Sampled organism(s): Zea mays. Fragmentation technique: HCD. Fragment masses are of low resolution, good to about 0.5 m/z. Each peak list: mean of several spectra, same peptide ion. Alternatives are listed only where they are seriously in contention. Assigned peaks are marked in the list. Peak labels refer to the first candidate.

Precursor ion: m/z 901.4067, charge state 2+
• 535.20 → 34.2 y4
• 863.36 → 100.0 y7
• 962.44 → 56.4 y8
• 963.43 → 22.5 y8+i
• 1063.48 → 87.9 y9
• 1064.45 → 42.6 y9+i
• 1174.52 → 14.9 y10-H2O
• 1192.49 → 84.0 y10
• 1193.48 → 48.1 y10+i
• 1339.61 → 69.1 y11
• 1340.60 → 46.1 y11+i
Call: EDAFFETVTNLAC[Carbamidomethyl]ER, probability 90%
Monoisotopic mass: 1800.7989 Da
Stretches of unproven order: E1-F4, T9-L11, A12-R15